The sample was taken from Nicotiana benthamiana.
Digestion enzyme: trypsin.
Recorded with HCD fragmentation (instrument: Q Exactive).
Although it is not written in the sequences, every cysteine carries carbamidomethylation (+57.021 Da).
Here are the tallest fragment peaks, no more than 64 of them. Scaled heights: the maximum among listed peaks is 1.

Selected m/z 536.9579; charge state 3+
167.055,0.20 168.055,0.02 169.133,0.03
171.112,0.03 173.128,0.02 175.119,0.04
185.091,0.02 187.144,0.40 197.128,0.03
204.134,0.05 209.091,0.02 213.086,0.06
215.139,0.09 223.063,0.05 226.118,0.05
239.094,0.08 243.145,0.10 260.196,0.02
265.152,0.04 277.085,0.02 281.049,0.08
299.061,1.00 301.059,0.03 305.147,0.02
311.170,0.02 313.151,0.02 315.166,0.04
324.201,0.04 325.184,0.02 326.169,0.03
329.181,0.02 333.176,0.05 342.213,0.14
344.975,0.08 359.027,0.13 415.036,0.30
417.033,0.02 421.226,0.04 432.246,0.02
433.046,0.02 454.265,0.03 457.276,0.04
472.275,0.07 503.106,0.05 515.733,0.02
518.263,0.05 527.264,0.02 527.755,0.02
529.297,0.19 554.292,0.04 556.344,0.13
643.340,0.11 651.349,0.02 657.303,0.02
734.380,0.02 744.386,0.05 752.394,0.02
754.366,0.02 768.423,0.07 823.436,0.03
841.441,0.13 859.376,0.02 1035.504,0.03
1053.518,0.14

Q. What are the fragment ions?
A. 204.134 [y2]; 333.176 [y3]; 432.246 [y4]; 529.297 [y5]; 265.152 [y5++]; 643.340 [y6]; 744.386 [y7]; 841.441 [y8]; 421.226 [y8++]; 1053.518 [y10]; 527.264 [y10++]; 215.139 [b2]; 329.181 [b3]; 457.276 [b4]; 556.344 [b5]; 768.423 [b7]; 315.166 [y3-H2O]; 823.436 [y8-H2O]; 1035.504 [y10-H2O]; 518.263 [y10-H2O++]; 197.128 [b2-H2O]; 311.170 [b3-H2O]; 187.144 [a2]; 313.151 [int. PTN]; 326.169 [int. PVE]; 342.213 [int. NKV]

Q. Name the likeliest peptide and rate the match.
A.
* TLNKVPDPTNPVEGK: 99%